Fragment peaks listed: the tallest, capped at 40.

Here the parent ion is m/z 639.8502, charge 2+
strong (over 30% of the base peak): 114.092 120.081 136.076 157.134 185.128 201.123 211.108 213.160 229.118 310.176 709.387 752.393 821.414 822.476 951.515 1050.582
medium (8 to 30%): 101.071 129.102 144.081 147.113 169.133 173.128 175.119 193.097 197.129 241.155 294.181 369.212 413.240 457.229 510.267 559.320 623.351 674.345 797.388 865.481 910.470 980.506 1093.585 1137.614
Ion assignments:
m/z 147.113: y1
m/z 294.181: y2
m/z 709.387: y6
m/z 822.476: y7
m/z 951.515: y8
m/z 1050.582: y9
m/z 1137.614: y10
m/z 229.118: b2
m/z 457.229: b4
m/z 129.102: y1-H2O
m/z 211.108: b2-H2O
m/z 310.176: b3-H2O
m/z 114.092: a1
m/z 201.123: a2
m/z 120.081: immonium F
Ranking:
  [+42.0106]-VSVELTNSLFK (prob. 99%)
Chemical formula: C58H95N13O19 | Calculated mass: 1277.6867 Da | Error: -0.7 ppm | Intensity explained: 54% | Protein match: Junction plakoglobin (JUP, P14923) | Neutral mass: 1277.686 Da

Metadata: Organism: Homo sapiens. Sample details: strain: A549; material: cells; treatment: TNF-alpha; extract: FLAG-TNF receptor complex pull-down, in-gel digestion; method: SILAC labelling; fraction: 2. Proteolysis: trypsin. Fragmentation was done with HCD.